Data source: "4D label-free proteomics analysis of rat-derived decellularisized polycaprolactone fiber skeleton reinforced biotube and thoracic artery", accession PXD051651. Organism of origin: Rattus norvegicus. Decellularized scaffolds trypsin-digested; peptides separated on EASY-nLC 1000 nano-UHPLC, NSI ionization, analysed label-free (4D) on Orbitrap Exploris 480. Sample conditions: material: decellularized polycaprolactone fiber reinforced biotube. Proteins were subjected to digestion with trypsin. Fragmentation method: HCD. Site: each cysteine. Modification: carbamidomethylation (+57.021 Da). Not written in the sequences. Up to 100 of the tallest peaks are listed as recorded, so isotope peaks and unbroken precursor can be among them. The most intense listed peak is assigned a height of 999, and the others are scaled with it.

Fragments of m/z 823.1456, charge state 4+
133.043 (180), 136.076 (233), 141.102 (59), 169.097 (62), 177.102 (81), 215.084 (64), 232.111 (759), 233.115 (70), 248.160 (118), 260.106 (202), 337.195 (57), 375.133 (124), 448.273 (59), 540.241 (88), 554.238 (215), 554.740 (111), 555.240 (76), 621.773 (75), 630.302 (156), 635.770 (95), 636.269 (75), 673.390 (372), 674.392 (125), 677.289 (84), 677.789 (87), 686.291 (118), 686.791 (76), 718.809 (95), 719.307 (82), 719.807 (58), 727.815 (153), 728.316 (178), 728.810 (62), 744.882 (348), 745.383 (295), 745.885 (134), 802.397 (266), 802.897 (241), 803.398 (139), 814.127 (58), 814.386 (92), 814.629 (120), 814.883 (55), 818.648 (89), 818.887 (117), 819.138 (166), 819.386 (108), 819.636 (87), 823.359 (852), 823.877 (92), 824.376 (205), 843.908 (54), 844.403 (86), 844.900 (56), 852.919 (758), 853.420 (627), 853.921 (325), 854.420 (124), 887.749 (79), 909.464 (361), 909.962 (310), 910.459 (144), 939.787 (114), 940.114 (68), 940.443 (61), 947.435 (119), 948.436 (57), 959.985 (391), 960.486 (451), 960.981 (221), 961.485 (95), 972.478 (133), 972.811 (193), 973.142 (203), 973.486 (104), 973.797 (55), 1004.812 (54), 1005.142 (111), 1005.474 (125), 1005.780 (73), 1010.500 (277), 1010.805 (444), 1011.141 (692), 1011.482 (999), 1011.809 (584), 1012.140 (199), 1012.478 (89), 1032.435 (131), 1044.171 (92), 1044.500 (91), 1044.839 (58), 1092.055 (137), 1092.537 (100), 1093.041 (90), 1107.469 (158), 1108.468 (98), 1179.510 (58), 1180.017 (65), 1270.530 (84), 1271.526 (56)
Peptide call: CVDVRPGYCYTTLTN(deam)GRCSNQLPQSITK (probable)
Elemental formula: C137H221N41O47S3; Calculated mass: 3288.5326 Da; Error: +6.3 ppm; Share of listed intensity explained: 78%; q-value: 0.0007; Order not fixed by the main ion series: C1-V2, V4-R5, P6-Y8, G16-L22, P23-Q24, S25-I26, T27-K28
Peak labels:
- 133.043: a1+
- 136.076: imm(Y)
- 232.111: a2+
- 233.115: a2+ isotope
- 248.160: y2+
- 260.106: b2+
- 337.195: y6++
- 375.133: b3+
- 448.273: y4+
- 554.238: b9++
- 554.740: b9++ isotope
- 555.240: b9++ 2nd isotope
- 630.302: b5+
- 635.770: b10++
- 636.269: b10++ isotope
- 673.390: y6+
- 674.392: y6+ isotope
- 677.289: b11-H2O++
- 677.789: b11-NH3++
- 686.291: b11++
- 686.791: b11++ isotope
- 727.815: b12-H2O++
- 728.316: b12-NH3++
- 744.882: y13++
- 745.383: y13++ isotope
- 745.885: y13++ 2nd isotope
- 802.397: y14++
- 802.897: y14++ isotope
- 803.398: y14++ 2nd isotope
- 818.648: precursor-H2O++++
- 818.887: precursor-NH3++++
- 819.138: precursor-NH3++++ isotope
- 819.386: precursor-NH3++++ 2nd isotope
- 819.636: precursor-NH3++++ 3rd isotope
- 843.908: y15-H2O++
- 844.403: y15-NH3++
- 844.900: y15-NH3++ isotope
- 852.919: y15++
- 853.420: y15++ isotope
- 853.921: y15++ 2nd isotope
- 854.420: y15++ 3rd isotope
- 909.464: y16++
- 909.962: y16++ isotope
- 910.459: y16++ 2nd isotope
- 947.435: b8+
- 948.436: b8+ isotope
- 959.985: y17++
- 960.486: y17++ isotope
- 960.981: y17++ 2nd isotope
- 961.485: y17++ 3rd isotope
- 972.478: y25+++
- 972.811: y25+++ isotope
- 973.142: y25+++ 2nd isotope
- 1010.500: y18++
- 1010.805: y26+++
- 1011.141: y26+++ isotope
- 1011.482: y26+++ 2nd isotope
- 1011.809: y26+++ 3rd isotope
- 1092.055: y19++
- 1107.469: b9+
- 1108.468: b9+ isotope
- 1179.510: b20-H2O++
- 1180.017: b20-H2O++ isotope
- 1270.530: b10+
- 1271.526: b10+ isotope